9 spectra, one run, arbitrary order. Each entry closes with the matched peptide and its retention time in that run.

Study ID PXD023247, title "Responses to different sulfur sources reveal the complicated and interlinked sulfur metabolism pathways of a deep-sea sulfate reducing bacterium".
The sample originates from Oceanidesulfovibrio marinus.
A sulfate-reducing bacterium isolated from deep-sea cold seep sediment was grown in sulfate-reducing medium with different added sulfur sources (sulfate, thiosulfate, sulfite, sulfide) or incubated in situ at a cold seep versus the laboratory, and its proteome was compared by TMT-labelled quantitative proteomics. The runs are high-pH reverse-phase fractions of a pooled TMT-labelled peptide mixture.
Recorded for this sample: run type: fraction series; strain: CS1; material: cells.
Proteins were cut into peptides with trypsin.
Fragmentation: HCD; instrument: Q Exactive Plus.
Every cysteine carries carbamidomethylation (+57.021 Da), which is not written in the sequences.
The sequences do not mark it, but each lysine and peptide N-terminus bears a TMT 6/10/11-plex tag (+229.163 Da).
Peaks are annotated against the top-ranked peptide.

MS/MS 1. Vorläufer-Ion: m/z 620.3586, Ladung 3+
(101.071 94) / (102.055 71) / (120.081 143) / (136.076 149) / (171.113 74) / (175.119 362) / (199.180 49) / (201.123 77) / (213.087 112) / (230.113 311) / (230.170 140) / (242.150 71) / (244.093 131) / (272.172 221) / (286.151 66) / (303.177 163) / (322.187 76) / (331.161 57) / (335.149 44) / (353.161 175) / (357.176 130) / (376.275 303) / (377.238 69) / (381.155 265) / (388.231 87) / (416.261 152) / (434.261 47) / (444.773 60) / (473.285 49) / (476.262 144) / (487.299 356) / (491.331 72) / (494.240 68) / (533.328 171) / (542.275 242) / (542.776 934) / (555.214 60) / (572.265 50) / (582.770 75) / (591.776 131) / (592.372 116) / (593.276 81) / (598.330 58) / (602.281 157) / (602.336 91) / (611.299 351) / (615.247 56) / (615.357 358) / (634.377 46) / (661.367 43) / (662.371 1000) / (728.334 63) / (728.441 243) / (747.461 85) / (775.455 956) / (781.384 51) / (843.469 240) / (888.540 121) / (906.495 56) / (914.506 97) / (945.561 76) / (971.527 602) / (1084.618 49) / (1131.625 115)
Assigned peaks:
m/z 175.119: y1 +R
m/z 303.177: y2 +Q
m/z 416.261: y3 +I
m/z 487.299: y4 +A
m/z 615.357: y5 +Q
m/z 728.441: y6 +L
m/z 843.469: y7 +D
m/z 914.506: y8 +A
m/z 971.527: y9 +G
m/z 1084.618: y10 +I
m/z 377.238: b1 +F
m/z 434.261: b2 +G
m/z 533.328: b3 +V
m/z 662.371: b4 +E
m/z 775.455: b5 +L
m/z 888.540: b6 +I
m/z 945.561: b7 +G
m/z 1131.625: b9 +AD
m/z 286.151: y2-NH3
m/z 598.330: y5-NH3
m/z 634.377: a4
m/z 747.461: a5
m/z 171.113: internal-IG
m/z 242.150: internal-LQ
m/z 244.093: internal-GAD
m/z 357.176: internal-DLQ
m/z 101.071: imm Q
m/z 102.055: imm E
m/z 120.081: imm F
m/z 230.170: whole tag
Candidate: FGVELIGADLQAIQR
How sure: confident, 99%
tR = 55.6 min

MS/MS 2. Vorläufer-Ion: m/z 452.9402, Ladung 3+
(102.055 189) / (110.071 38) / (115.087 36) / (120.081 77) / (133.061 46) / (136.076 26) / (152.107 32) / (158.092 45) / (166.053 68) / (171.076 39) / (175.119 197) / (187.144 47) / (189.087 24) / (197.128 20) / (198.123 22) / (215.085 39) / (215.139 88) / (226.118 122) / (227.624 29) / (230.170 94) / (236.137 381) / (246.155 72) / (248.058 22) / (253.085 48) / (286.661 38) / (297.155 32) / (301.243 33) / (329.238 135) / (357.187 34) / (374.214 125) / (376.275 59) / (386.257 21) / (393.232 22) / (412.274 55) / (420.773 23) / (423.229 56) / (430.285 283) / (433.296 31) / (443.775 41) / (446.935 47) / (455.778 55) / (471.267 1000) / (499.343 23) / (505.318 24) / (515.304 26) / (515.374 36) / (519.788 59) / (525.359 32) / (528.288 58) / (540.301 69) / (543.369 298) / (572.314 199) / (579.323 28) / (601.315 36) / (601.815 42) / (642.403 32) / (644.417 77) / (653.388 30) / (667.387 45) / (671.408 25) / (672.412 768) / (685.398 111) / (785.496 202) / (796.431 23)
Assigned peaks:
m/z 175.119: y1 +R
m/z 246.155: y2 +A
m/z 374.214: y3 +Q
m/z 471.267: y4 +P
m/z 236.137: y4^2
m/z 572.314: y5 +T
m/z 286.661: y5^2
m/z 685.398: y6 +L
m/z 329.238: b1 +V
m/z 430.285: b2 +T
m/z 543.369: b3 +L
m/z 672.412: b4 +E
m/z 785.496: b5 +L
m/z 158.092: y1-NH3
m/z 357.187: y3-NH3
m/z 227.624: y4-NH3^2
m/z 667.387: y6-H2O
m/z 796.431: y7-H2O
m/z 412.274: b2-H2O
m/z 525.359: b3-H2O
m/z 301.243: a1
m/z 515.374: a3
m/z 644.417: a4
m/z 446.935: p-H2O^3
m/z 187.144: internal-TL-CO
m/z 197.128: internal-TL-H2O
m/z 198.123: internal-PQ-CO
m/z 215.139: internal-TL
m/z 226.118: internal-PQ
m/z 297.155: internal-PQA
m/z 102.055: imm E
m/z 230.170: whole tag
Candidate: VTLELTPQAR
How sure: confident, 99%
tR = 35.7 min

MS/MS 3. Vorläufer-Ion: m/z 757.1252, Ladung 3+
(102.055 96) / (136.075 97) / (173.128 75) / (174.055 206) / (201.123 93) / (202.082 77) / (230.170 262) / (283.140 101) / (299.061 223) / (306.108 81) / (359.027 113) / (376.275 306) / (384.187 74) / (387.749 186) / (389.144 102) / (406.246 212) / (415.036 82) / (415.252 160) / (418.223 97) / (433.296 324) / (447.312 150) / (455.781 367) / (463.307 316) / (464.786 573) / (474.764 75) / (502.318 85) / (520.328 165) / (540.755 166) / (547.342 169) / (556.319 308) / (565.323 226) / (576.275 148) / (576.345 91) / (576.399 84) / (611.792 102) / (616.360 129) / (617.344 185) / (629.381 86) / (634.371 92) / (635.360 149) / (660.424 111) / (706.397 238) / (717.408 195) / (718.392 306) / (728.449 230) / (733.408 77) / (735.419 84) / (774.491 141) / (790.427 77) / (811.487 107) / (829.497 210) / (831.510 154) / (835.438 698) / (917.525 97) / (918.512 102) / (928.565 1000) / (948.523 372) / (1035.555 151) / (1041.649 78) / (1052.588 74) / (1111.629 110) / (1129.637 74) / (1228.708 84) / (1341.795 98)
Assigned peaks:
m/z 376.275: y1 +K
m/z 463.307: y2 +S
m/z 774.491: y5 +PTL
m/z 387.749: y5^2
m/z 831.510: y6 +G
m/z 464.786: y7^2 +P
m/z 1041.649: y8 +L
m/z 629.381: b5
m/z 728.449: b6 +V
m/z 829.497: b7 +T
m/z 928.565: b8 +V
m/z 1129.637: b10 +NS
m/z 1228.708: b11 +V
m/z 1341.795: b12 +L
m/z 455.781: y7-H2O^2
m/z 811.487: b7-H2O
m/z 1111.629: b10-H2O
m/z 230.170: whole tag
Candidate: LAGTGVTVNSVLPGPTLSK
How sure: confident, 99%
tR = 49.2 min

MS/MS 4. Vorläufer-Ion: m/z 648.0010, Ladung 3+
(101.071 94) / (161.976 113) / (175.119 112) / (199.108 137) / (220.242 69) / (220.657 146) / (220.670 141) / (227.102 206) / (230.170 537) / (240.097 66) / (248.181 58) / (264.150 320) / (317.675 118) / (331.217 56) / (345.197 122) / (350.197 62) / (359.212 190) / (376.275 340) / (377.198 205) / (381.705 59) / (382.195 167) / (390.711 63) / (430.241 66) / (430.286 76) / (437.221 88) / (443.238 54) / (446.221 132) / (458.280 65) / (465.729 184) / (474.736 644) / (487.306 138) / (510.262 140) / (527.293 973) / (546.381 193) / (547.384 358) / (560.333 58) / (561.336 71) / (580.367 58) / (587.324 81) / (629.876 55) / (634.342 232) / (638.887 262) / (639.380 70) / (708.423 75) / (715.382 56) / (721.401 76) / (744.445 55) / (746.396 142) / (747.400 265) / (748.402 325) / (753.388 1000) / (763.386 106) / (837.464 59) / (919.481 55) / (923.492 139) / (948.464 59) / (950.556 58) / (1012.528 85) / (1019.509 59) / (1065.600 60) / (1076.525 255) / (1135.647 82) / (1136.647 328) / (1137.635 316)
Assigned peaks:
m/z 175.119: y1 +R
m/z 430.241: y4 +PSA
m/z 527.293: y5 +P
m/z 264.150: y5^2
m/z 753.388: y7 +PE
m/z 377.198: y7^2
m/z 923.492: y9 +GL
m/z 430.286: b2 +SL
m/z 487.306: b3 +G
m/z 634.342: b4 +M[Oxidation]
m/z 763.386: b5 +E
m/z 948.464: b7 +QG
m/z 1019.509: b8 +A
m/z 1076.525: b9 +G
m/z 510.262: y5-NH3
m/z 1012.528: b9-CH4SO
m/z 101.071: imm Q
m/z 230.170: whole tag
Candidate: SLGM[Oxidation]EQGAGLPEPPSAR
How sure: confident, 99%
Likely also present: DIEQGFK [z=2] - y1 376.275, b2 458.280, y3 580.367, b3 587.324, y4 708.423, b4 715.382, y5 837.464, y6 950.556
tR = 28.5 min

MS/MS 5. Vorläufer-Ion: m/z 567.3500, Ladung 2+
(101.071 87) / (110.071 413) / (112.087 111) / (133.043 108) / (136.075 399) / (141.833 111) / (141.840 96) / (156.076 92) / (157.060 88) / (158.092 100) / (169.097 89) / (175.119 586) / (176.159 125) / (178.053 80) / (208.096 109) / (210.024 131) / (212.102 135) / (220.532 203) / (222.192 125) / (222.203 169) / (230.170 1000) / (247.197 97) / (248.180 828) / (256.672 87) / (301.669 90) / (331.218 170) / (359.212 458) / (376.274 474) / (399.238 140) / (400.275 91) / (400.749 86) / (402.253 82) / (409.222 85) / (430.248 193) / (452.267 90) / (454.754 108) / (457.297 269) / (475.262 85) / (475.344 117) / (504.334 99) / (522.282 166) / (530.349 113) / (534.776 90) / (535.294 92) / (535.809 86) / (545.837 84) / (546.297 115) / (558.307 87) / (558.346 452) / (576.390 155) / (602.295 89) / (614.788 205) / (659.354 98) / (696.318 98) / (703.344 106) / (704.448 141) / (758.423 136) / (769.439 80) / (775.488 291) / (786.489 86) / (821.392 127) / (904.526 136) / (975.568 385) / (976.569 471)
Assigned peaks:
m/z 376.274: y1 +K
m/z 475.344: y2 +V
m/z 576.390: y3 +T
m/z 704.448: y5 +GA
m/z 775.488: y6 +A
m/z 359.212: b1 +E
m/z 430.248: b2 +A
m/z 558.307: b4 +GA
m/z 659.354: b5 +T
m/z 758.423: b6 +V
m/z 331.218: a1
m/z 402.253: a2
m/z 558.346: p-H2O^2
m/z 230.170: whole tag
Candidate: EAGATVK
How sure: confident, 98%
tR = 15.0 min

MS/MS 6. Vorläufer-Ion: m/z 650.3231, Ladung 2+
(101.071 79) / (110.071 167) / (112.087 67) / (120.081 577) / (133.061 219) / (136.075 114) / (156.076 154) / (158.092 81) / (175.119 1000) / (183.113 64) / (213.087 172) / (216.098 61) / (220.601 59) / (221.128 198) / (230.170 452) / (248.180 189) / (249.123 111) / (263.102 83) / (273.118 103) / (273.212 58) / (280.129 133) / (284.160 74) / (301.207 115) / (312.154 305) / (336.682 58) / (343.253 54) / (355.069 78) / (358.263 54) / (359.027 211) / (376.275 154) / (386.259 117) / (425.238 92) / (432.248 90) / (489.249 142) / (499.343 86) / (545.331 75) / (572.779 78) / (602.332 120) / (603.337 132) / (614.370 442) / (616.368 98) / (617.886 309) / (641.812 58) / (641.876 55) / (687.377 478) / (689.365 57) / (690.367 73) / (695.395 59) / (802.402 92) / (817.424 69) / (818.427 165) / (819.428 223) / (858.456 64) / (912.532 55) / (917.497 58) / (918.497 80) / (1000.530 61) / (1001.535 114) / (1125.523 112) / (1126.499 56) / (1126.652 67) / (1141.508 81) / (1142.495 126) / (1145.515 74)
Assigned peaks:
m/z 175.119: y1 +R
m/z 301.207: b1 +A
m/z 432.248: b2 +M
m/z 545.331: b3 +L
m/z 616.368: b4 +A
m/z 1125.523: b8
m/z 158.092: y1-NH3
m/z 273.118: y2-NH3
m/z 273.212: a1
m/z 641.812: p-NH3^2
m/z 112.087: imm R-NH3
m/z 120.081: imm F
m/z 230.170: whole tag
Candidate: AMLACSFDR
How sure: confident, 99%
tR = 31.5 min

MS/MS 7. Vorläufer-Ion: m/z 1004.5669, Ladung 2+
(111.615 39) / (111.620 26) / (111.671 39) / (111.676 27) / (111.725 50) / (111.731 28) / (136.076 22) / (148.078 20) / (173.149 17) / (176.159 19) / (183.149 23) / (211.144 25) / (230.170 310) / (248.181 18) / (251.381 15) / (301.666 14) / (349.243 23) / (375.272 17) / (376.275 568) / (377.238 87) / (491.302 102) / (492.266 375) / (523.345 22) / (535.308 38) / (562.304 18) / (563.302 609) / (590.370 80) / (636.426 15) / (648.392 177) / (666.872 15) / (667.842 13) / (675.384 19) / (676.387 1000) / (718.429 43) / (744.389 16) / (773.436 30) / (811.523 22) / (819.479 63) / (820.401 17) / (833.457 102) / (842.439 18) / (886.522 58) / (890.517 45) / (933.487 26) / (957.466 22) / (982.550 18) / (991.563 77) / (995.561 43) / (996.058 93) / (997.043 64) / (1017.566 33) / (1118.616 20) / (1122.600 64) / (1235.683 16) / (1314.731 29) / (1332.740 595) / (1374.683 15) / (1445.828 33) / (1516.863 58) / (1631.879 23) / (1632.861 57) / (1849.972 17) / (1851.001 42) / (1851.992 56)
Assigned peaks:
m/z 376.275: y1 +K
m/z 491.302: y2 +D
m/z 590.370: y3 +V
m/z 718.429: y4 +Q
m/z 819.479: y5 +T
m/z 890.517: y6 +A
m/z 991.563: y7 +T
m/z 1122.600: y8 +M
m/z 1235.683: y9 +I
m/z 1332.740: y10 +P
m/z 666.872: y10^2
m/z 1445.828: y11 +I
m/z 1516.863: y12 +A
m/z 1631.879: y13 +D
m/z 377.238: b1 +F
m/z 492.266: b2 +D
m/z 563.302: b3 +A
m/z 676.387: b4 +I
m/z 773.436: b5 +P
m/z 886.522: b6 +I
m/z 1017.566: b7 +M
m/z 1118.616: b8 +T
m/z 1632.861: b13
m/z 1314.731: y10-H2O
m/z 349.243: a1
m/z 535.308: a3
m/z 648.392: a4
m/z 995.561: p-H2O^2
m/z 996.058: p-NH3^2
m/z 183.149: internal-IP-CO
m/z 211.144: internal-IP
m/z 230.170: whole tag
Candidate: FDAIPIMTATQVDK
How sure: confident, 99%
tR = 53.1 min

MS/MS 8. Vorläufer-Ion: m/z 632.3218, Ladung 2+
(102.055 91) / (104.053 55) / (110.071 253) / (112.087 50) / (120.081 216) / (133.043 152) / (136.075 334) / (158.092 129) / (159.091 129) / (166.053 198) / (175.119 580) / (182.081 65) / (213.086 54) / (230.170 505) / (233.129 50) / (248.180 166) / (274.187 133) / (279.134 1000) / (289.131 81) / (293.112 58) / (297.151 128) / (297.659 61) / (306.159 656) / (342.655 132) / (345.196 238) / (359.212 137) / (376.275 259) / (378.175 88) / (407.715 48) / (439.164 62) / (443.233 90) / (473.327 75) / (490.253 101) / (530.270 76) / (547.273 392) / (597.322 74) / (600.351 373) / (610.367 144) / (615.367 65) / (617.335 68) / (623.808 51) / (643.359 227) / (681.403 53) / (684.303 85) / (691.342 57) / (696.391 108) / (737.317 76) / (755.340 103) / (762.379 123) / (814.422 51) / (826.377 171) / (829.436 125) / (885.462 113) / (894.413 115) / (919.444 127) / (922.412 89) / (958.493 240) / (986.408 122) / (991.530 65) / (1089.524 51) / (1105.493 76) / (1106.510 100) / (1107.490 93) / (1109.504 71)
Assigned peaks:
m/z 175.119: y1 +R
m/z 306.159: y2 +M
m/z 919.444: y7
m/z 345.196: b1 +D
m/z 643.359: b4 +QGI
m/z 829.436: b5 +W
m/z 1089.524: b7 +EM
m/z 158.092: y1-NH3
m/z 289.131: y2-NH3
m/z 615.367: a4
m/z 623.808: p-NH3^2
m/z 102.055: imm E
m/z 104.053: imm M
m/z 112.087: imm R-NH3
m/z 159.091: imm W
m/z 230.170: whole tag
Candidate: DQGIWEMR
How sure: confident, 99%
tR = 32.0 min

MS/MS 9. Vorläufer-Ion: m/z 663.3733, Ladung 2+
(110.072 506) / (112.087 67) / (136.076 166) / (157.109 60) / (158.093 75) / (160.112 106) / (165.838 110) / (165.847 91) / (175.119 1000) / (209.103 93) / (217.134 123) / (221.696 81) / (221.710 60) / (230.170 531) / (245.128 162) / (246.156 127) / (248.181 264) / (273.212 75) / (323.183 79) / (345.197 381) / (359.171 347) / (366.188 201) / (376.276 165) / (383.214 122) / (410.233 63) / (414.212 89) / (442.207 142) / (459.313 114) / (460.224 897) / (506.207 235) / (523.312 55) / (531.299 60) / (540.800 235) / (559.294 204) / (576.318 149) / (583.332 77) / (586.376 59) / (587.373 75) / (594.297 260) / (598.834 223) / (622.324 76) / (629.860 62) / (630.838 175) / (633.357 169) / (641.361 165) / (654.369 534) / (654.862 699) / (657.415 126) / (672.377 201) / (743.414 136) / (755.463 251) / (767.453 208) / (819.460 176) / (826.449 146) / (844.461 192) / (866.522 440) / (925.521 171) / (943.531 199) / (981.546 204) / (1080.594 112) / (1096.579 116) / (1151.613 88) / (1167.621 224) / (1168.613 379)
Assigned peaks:
m/z 175.119: y1 +R
m/z 246.156: y2 +A
m/z 383.214: y3 +H
m/z 583.332: y5 +TV
m/z 654.369: y6 +A
m/z 767.453: y7 +L
m/z 866.522: y8 +V
m/z 981.546: y9 +D
m/z 345.197: b1 +D
m/z 460.224: b2 +D
m/z 559.294: b3 +V
m/z 672.377: b4 +L
m/z 743.414: b5 +A
m/z 844.461: b6 +T
m/z 943.531: b7 +V
m/z 1080.594: b8 +H
m/z 540.800: b8^2
m/z 576.318: b9^2 +A
m/z 157.109: y1-H2O
m/z 158.093: y1-NH3
m/z 366.188: y3-NH3
m/z 826.449: b6-H2O
m/z 925.521: b7-H2O
m/z 531.299: a3
m/z 654.862: p-NH3^2
m/z 209.103: internal-HA
m/z 110.072: imm H
m/z 112.087: imm R-NH3
m/z 230.170: whole tag
Candidate: DDVLATVHAR
How sure: confident, 99%
tR = 23.3 min